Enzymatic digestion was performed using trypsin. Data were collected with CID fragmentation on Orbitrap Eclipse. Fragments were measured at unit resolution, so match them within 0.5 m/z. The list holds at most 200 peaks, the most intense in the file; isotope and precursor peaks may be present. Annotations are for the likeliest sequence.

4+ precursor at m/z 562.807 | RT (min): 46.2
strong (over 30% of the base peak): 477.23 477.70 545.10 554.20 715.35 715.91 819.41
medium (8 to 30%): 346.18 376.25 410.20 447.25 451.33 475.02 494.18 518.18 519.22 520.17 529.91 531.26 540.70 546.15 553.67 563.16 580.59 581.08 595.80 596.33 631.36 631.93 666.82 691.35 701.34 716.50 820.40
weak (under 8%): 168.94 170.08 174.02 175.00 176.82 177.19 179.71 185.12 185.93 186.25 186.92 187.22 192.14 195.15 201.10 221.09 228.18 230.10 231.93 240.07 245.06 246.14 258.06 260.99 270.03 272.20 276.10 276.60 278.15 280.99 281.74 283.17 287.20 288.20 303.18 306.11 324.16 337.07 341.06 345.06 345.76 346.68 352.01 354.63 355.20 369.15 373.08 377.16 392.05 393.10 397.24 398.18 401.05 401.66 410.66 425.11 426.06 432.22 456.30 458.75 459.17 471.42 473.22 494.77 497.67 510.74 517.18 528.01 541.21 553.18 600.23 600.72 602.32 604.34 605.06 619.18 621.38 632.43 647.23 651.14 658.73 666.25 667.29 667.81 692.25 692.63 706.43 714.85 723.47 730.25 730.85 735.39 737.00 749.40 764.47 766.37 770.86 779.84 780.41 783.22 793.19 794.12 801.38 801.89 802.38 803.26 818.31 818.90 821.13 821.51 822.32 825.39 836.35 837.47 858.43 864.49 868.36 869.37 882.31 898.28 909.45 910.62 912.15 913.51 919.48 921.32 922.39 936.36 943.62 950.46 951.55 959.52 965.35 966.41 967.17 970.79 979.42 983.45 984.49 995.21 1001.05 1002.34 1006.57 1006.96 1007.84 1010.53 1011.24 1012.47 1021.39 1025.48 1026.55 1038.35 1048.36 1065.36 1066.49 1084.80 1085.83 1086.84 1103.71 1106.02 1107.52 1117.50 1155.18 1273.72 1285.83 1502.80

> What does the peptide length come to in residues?
A total of 15 residues.

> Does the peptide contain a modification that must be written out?
Yes, this peptide has a TMTpro tag on the N-terminus and a TMTpro tag on K15.

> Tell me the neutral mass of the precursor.
2247.199 Da, which is the difference m/z − 1.00728 multiplied by 4.

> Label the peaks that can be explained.
451.33 [y1 +K[TMTpro]], 531.26 [y6++], 595.80 [y7++ +E], 631.36 [y8++ +A], 666.82 [y9++ +A], 715.35 [y10++ +P], 477.23 [y10+++], 520.17 [y11+++ +Q], 376.25 [b1 +[TMTpro]-A], 447.25 [b2 +A], 691.35 [b4 +DE], 346.18 [b4++], 819.41 [b5 +Q], 410.20 [b5++], 494.18 [b7++ +PA], 529.91 [b8++ +A], 692.25 [b4 13C], 820.40 [b5 13C]

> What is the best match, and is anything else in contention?
#1 [TMTpro]-AADEQPAAEEREPVK[TMTpro] - very strong, 99%

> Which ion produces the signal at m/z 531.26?
The ion y6++ accounts for m/z 531.26: the last 6 residues (EREPVK), charge 2+.

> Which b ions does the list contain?
b1, b2, b4, b5, b7 and b8.

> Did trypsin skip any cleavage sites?
n = 1; after R11.